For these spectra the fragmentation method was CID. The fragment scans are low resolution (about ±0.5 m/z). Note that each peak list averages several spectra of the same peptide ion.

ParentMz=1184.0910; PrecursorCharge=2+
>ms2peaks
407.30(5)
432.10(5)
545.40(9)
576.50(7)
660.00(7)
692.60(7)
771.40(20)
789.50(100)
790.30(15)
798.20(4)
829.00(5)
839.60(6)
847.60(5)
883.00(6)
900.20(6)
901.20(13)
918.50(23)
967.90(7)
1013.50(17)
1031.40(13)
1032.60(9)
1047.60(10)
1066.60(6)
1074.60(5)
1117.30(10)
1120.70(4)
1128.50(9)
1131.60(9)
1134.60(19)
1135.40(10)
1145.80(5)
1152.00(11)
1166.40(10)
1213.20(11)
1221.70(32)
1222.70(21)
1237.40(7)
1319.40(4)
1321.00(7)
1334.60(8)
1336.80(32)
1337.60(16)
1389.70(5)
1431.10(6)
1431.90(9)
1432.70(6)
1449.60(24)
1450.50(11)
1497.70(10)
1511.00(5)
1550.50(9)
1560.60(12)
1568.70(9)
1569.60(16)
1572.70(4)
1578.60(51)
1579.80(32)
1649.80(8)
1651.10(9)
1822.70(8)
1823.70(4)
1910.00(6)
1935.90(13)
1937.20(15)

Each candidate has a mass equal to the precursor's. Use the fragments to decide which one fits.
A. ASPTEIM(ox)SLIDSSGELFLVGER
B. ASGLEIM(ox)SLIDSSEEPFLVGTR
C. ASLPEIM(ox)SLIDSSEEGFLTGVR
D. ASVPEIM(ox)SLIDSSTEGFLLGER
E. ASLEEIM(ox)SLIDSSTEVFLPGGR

B
Matches among the b and y ions: 0 for A, 17 for B, 5 for C, 0 for D and 2 for E.

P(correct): 0.99
Identified fragments: [(432.10, "y4"), (545.40, "y5 +L"), (692.60, "y6 +F"), (789.50, "y7 +P"), (1047.60, "y9 +EE"), (1134.60, "y10 +S"), (1221.70, "y11 +S"), (1336.80, "y12 +D"), (1649.80, "y15 +SLI"), (1910.00, "y17 +IM(ox)"), (1031.40, "b10"), (1578.60, "b15"), (1822.70, "b17 +PF"), (1935.90, "b18 +L"), (771.40, "y7-H2O"), (660.00, "y12-H2O++"), (1013.50, "b10-H2O"), (1128.50, "b11-H2O"), (1560.60, "b15-H2O"), (918.50, "b9 or y8"), (1449.60, "b14 or y13"), (1032.60, "b10 iso1"), (1135.40, "y10 iso1"), (1222.70, "y11 iso1"), (1823.70, "b17 iso1")]